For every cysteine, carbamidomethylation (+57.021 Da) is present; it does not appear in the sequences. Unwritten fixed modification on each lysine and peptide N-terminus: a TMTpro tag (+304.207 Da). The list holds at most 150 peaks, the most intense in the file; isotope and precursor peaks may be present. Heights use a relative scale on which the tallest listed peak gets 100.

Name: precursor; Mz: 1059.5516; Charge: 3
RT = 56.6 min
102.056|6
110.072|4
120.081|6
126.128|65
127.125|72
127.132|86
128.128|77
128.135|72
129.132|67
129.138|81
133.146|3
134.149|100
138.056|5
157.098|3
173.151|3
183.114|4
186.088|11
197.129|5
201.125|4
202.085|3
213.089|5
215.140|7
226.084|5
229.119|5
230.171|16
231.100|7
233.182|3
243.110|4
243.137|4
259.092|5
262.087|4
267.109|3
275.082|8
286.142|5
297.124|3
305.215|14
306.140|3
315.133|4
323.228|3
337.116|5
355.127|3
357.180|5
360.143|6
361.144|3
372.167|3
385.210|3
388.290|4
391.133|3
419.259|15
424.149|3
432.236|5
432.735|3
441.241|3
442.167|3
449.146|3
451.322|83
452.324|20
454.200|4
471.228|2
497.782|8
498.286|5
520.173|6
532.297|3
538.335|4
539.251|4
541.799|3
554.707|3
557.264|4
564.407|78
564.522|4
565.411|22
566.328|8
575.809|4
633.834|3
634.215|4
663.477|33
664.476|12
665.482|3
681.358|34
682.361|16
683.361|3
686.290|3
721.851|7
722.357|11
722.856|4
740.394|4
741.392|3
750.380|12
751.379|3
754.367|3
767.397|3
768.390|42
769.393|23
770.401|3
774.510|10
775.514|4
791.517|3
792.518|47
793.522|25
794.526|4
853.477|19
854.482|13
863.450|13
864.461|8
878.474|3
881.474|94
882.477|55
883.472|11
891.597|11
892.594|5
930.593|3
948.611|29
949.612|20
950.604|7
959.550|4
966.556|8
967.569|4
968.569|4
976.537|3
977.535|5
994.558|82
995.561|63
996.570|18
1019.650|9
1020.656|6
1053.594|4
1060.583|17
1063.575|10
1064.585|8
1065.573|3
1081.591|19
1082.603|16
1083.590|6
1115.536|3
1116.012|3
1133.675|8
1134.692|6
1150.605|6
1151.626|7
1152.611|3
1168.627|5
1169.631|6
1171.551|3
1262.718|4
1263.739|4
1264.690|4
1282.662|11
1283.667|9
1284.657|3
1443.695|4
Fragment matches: 102.056 E immonium, 120.081 F immonium, 126.128 tag reporter, 127.125 tag reporter, 127.132 tag reporter, 128.128 tag reporter, 128.135 tag reporter, 129.132 tag reporter, 129.138 tag reporter, 133.146 tag reporter, 134.149 tag reporter, 157.098 internal-GV, 183.114 internal-SL-H2O, 186.088 internal-NA, 201.125 internal-SL, 202.085 internal-SN, 213.089 internal-TE-H2O, 215.140 internal-EL-CO, 229.119 internal-VE, 231.100 internal-TE, 243.110 internal-NAG, 243.137 internal-EL, 259.092 internal-EE, 262.087 internal-CT, 275.082 internal-NC, 286.142 internal-GVE, 297.124 internal-ENA-H2O, 305.215 tag ion, 315.133 internal-ENA, 357.180 internal-LEN, 360.143 internal-TEE, 385.210 internal-GVEV, 391.133 internal-CTE, 419.259 b1, 449.146 internal-SSNC, 451.322 y1, 452.324 y1 isotope, 520.173 internal-CTEE, 538.335 a2, 564.407 y2, 565.411 y2 isotope, 566.328 b2, 663.477 y3, 664.476 y3 isotope, 665.482 y3 2nd isotope, 681.358 b3, 682.361 b3 isotope, 683.361 b3 2nd isotope, 740.394 a4, 741.392 a4 isotope, 750.380 b4-H2O, 751.379 b4-H2O isotope, 768.390 b4, 769.393 b4 isotope, 770.401 b4 2nd isotope, 774.510 y4-H2O, 775.514 y4-H2O isotope, 792.518 y4, 793.522 y4 isotope, 794.526 y4 2nd isotope, 853.477 a5, 854.482 a5 isotope, 881.474 b5, 882.477 b5 isotope, 883.472 b5 2nd isotope, 891.597 y5, 892.594 y5 isotope, 930.593 y6-H2O, 948.611 y6, 949.612 y6 isotope, 977.535 b6-NH3, 994.558 b6, 995.561 b6 isotope, 996.570 b6 2nd isotope, 1019.650 y7, 1020.656 y7 isotope, 1053.594 a7, 1063.575 b7-H2O, 1064.585 b7-H2O isotope, 1081.591 b7, 1082.603 b7 isotope, 1150.605 b8-H2O, 1168.627 b8, 1169.631 b8 isotope, 1282.662 b9, 1283.667 b9 isotope
ID: NFDSLISSNCTEELENAGVEVLK (confidence 99%)
Mods: only the fixed ones
Error: +4.0 ppm
Share of listed intensity explained: 86%
Bond coverage: 16 of 22
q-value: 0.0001
Stretches of unproven order: C10-N16

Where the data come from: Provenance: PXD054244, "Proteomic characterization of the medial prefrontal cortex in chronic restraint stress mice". The analysed material came from Mus musculus. Experimental condition: material: medial prefrontal cortex. Digestion protease: trypsin. Mass spectrometer used: Orbitrap Fusion Lumos.